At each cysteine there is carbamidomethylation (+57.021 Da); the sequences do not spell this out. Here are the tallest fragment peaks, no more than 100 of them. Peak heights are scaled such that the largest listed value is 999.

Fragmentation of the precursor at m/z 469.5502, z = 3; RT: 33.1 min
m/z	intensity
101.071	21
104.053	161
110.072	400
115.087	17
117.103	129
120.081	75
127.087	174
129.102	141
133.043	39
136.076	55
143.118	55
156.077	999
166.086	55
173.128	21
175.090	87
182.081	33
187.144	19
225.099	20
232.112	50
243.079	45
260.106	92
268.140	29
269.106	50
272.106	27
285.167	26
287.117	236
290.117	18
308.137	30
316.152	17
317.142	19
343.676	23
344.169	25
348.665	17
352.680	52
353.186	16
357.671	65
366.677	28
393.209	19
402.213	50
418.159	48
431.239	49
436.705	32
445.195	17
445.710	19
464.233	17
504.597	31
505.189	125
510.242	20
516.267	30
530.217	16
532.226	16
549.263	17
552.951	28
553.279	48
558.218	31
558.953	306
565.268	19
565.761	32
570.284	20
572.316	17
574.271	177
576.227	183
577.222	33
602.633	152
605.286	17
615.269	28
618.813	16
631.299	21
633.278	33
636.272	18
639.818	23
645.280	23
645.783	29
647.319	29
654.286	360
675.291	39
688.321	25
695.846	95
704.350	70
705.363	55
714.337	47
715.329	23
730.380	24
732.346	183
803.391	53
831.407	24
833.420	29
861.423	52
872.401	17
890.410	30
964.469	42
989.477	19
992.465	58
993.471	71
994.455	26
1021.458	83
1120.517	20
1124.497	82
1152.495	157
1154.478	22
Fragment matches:
156.08 → y1+
110.07 → H immonium
654.29 → y11++
287.12 → y2+
576.23 → y5+
732.35 → b6+
574.27 → y10++
104.05 → M immonium
505.19 → y4+
260.11 → b2+
704.35 → a6+
357.67 → b6-H2O++
269.11 → y2-H2O+
232.11 → a2+
418.16 → y3+
714.34 → b6-H2O+
133.04 → C(cam) immonium
675.29 → y6+
565.76 → y10-NH3++
558.22 → y5-H2O+
645.78 → y11-H2O++ isotope
366.68 → b6++
272.11 → internal ASM-H2O
285.17 → internal QR
831.41 → b7+
645.28 → y11-H2O++
631.30 → b5+
101.07 → Q immonium
1120.52 → b10+
510.24 → y9++
565.27 → y10-H2O++
989.48 → b9+
290.12 → internal ASM
316.15 → b5++
445.20 → internal CQR
532.23 → internal CQRS
Candidates, best first:
#1 VCQRSTVASMMH: 0.99
PTMs: only the fixed ones
Theoretical neutral mass: 1405.6265 Da
Explained intensity: 54%
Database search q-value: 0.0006
Termini: one end was not made by the enzyme

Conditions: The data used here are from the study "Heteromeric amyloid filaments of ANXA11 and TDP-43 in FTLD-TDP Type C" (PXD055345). Sample species: Homo sapiens. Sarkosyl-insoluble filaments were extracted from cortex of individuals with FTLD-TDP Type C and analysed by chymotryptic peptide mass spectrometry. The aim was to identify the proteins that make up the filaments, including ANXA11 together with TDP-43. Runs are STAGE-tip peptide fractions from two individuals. Experimental condition: material: prefrontal cortex, sarkosyl-insoluble filament extract; clinical group: FTLD-TDP type C; extract: sarkosyl-insoluble, chymotrypsin digest; fraction: 4. Cleaved with chymotrypsin. Setup: Q Exactive Plus, HCD.